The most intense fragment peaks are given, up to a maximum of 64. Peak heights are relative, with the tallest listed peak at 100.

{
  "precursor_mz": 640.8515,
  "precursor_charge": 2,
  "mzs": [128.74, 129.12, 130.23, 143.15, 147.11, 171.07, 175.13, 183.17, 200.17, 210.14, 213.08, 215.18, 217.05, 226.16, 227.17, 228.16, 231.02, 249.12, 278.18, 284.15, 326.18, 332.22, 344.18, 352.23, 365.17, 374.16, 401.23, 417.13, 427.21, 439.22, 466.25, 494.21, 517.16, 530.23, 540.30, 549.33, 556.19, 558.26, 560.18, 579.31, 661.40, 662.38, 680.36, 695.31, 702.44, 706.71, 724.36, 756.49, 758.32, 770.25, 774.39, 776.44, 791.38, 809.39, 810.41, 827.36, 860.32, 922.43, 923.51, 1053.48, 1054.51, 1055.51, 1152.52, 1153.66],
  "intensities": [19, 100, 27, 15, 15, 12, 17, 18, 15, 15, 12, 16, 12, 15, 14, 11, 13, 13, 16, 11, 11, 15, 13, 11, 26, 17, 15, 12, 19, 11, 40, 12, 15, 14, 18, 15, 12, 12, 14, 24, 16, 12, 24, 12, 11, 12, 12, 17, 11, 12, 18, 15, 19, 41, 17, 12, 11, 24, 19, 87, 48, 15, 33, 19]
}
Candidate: KVMLETLTSMK [confident]
Precursor mass error: +0.4 ppm
Source protein: Delta-aminolevulinic acid dehydratase (Tery_4608, Q10VZ2)
Protein positions: 303-313
Species: Trichodesmium erythraeum
Observed mass: 1279.688 Da
Stretches of unproven order: none
Annotation:
129.12	y1-H2O
147.11	y1
200.17	a2
210.14	b2-H2O
228.16	b2
278.18	y2
365.17	y3
466.25	y4
579.31	y5
680.36	y6
702.44	b6
791.38	y7-H2O
809.39	y7
810.41	y7 iso1
922.43	y8
1053.48	y9
1054.51	y9 iso1
1152.52	y10
1153.66	y10 iso1

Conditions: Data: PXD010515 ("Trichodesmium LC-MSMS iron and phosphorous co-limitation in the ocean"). Organism: Trichodesmium erythraeum IMS101. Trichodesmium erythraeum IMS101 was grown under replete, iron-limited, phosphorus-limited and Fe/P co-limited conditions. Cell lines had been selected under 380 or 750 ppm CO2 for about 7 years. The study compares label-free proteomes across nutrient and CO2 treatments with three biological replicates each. The sample: strain: IMS101. The protease here was trypsin. Tandem mass spectra were obtained on Orbitrap Fusion. Expect fragment mass errors of up to 0.5 m/z.